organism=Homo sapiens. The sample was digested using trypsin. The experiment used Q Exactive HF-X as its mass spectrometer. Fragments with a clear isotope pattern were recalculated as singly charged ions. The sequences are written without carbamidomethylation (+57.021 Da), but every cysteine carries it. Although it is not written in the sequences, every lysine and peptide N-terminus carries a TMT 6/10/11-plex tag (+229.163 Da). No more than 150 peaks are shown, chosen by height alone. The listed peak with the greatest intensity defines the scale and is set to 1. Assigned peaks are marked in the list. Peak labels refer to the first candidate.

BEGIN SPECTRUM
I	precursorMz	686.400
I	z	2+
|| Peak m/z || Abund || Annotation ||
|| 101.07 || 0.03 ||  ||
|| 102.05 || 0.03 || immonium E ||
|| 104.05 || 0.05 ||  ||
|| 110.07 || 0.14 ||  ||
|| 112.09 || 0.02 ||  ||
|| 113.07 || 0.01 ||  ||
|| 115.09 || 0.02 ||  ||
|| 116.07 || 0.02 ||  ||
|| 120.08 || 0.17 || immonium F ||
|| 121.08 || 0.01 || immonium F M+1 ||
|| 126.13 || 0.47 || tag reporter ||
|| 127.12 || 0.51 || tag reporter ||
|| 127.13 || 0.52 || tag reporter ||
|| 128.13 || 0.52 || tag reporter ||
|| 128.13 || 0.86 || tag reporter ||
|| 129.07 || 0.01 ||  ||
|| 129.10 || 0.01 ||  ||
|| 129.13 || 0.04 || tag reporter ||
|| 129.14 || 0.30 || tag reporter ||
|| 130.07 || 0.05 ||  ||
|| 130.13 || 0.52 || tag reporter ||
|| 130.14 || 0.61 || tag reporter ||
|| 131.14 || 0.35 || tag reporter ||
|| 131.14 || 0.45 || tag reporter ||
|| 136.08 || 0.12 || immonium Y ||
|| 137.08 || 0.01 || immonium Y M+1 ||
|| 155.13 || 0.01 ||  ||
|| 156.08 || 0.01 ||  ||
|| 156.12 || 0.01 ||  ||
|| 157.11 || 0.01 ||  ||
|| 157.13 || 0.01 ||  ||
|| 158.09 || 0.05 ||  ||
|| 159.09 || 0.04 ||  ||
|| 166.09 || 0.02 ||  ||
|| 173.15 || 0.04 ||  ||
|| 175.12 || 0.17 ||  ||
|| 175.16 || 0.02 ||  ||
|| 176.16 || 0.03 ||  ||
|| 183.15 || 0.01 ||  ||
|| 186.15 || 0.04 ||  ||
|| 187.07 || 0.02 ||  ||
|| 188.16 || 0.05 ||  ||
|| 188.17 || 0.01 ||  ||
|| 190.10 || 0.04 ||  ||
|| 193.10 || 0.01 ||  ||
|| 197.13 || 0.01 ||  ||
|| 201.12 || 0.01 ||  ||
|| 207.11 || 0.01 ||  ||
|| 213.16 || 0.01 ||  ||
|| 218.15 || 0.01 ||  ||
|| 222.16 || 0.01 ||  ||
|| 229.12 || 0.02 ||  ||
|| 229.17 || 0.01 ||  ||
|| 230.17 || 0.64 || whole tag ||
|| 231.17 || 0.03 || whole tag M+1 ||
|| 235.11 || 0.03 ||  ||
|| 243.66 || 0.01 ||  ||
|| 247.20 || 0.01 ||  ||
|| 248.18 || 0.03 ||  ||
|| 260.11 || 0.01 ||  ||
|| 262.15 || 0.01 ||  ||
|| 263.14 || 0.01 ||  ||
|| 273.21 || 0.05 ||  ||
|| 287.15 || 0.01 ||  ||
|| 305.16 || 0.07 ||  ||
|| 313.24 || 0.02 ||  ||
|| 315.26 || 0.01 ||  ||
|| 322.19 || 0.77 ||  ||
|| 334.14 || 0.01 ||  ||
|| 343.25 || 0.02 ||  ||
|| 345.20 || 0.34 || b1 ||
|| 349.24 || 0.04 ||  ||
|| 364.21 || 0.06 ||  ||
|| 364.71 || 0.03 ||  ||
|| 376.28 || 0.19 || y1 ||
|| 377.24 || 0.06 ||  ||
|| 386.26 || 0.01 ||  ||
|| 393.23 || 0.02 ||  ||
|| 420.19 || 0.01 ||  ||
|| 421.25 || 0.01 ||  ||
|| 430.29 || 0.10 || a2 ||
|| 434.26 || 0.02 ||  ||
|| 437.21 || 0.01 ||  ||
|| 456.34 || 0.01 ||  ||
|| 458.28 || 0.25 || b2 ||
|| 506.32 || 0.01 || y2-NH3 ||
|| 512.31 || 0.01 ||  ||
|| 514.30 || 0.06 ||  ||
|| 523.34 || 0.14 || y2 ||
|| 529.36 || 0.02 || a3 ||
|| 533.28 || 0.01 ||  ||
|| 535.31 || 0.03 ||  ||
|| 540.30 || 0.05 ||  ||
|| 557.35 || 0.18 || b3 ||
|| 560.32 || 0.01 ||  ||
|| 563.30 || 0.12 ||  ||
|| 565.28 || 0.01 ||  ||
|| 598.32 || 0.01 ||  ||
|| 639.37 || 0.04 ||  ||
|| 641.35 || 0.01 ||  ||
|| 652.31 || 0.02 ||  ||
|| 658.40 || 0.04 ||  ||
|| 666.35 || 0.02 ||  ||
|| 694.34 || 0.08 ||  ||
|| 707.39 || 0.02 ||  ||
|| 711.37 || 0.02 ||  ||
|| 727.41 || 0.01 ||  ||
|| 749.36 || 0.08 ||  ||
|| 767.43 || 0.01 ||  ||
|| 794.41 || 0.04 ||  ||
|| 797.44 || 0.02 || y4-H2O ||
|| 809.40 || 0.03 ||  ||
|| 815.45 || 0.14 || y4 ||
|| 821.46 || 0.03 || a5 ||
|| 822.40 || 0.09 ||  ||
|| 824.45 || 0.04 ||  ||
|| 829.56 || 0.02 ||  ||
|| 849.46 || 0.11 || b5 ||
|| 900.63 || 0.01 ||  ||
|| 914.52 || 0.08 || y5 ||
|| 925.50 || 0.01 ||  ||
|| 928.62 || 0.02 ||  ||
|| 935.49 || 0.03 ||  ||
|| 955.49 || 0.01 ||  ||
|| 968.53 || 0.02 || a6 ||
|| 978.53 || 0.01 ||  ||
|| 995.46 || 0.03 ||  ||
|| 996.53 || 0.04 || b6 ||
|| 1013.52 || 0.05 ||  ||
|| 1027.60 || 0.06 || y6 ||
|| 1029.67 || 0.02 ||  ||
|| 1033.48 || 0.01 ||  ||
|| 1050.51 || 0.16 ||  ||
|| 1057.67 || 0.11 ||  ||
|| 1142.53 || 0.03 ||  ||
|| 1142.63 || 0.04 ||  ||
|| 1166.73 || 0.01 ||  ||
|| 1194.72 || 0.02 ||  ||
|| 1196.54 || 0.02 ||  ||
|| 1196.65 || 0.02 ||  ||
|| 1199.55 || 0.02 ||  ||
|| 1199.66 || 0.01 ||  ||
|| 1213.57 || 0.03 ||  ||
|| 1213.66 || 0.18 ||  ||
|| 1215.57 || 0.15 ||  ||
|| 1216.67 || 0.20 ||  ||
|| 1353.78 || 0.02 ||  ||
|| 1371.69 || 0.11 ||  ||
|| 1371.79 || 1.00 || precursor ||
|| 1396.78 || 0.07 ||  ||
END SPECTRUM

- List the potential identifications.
  DLVEYFK
Certainty: highly likely, 95%

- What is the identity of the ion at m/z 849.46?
  The signal at m/z 849.46 is annotated b5: the first 5 residues (DLVEY), charge 1+.